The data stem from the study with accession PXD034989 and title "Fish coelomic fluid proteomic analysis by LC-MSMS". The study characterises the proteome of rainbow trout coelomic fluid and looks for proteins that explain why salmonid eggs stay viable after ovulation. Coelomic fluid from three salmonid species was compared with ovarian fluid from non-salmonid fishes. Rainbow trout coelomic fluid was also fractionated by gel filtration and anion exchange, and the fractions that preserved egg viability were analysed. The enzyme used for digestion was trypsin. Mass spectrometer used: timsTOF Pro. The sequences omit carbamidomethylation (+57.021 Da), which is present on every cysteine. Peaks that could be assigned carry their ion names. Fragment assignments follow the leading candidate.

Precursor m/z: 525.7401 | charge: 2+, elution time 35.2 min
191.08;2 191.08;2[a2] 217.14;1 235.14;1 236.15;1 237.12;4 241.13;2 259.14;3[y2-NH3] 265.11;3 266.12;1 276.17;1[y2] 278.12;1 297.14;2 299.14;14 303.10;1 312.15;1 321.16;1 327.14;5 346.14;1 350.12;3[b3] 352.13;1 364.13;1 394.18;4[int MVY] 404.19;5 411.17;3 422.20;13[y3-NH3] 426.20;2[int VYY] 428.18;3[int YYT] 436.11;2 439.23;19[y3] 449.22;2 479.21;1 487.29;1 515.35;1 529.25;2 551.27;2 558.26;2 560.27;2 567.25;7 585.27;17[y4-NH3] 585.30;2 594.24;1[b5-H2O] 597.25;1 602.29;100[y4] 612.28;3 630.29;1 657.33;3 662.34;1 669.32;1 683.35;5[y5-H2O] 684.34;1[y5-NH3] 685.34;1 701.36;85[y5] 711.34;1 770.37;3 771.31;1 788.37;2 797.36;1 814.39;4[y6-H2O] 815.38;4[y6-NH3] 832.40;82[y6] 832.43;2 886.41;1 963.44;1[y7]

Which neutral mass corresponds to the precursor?
Mass (neutral) 1049.466 Da, computed as (m/z − 1.00728) × 2.

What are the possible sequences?
SMMVYYTR [99%]

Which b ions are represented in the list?
b3.

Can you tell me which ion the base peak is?
m/z: 602.29 | Ion: y4 | Description: the last 4 residues (YYTR), charge 1+

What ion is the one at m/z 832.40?
m/z 832.40: y6, the last 6 residues (MVYYTR), charge 1+.

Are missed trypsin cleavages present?
Zero.